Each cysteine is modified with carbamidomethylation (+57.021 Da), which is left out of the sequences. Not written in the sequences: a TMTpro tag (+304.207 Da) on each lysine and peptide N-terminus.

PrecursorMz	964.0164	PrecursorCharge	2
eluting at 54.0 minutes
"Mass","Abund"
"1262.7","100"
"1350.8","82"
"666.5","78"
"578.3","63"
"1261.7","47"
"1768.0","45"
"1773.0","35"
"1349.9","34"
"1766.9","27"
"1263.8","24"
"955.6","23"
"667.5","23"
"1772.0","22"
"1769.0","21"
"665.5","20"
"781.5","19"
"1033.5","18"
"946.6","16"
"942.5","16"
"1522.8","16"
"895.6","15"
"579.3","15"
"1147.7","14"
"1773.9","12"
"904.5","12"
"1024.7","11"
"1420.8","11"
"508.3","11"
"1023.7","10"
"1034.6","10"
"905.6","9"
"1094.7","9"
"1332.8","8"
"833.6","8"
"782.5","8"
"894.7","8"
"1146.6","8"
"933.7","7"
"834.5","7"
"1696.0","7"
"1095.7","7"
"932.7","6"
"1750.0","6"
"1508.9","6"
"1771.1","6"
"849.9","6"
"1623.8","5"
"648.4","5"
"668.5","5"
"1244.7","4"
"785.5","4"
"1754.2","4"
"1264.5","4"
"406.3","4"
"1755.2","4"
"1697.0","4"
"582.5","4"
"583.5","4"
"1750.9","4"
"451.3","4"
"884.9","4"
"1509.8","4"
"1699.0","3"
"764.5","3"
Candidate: TGDSPAAEIDGTGK (60%); or TGDSPAAELDGTGK (35%)
Annotated peaks (first sequence): 406.3 b1; 451.3 y1; 508.3 y2; 578.3 b3; 579.3 b3 iso1; 665.5 b4; 666.5 y4; 667.5 y4 iso1; 764.5 y5-NH3; 781.5 y5; 782.5 y5 iso1; 833.6 b6; 894.7 y6; 904.5 b7; 1023.7 y7; 1033.5 b8; 1034.6 b8 iso1; 1094.7 y8; 1095.7 y8 iso1; 1146.6 b9; 1147.7 y9-H2O; 1261.7 b10; 1262.7 y10; 1263.8 y10 iso1; 1332.8 y11-NH3; 1349.9 y11

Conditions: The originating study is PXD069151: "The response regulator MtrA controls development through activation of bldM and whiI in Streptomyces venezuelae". Material from Streptomyces venezuelae was analysed. The study asks how the response regulator MtrA controls development in Streptomyces venezuelae, whose deletion mutant is bald on R2YE but sporulates on MYM agar. Wild-type and mtrA deletion strains were grown on MYM or R2YE (without glucose) agar and compared by TMT-multiplexed proteomics. Sample conditions: strain: NRRL B-65442; material: mycelium from agar colonies; time: 5 days; mixed channels: wild type and mtrA deletion, each on MYM agar and R2YE agar; genome: NZ_CP018074.1. Digestion of the proteins employed trypsin. Acquisition details: instrument Orbitrap Eclipse, fragmentation CID. Expect fragment mass errors of up to 0.5 m/z.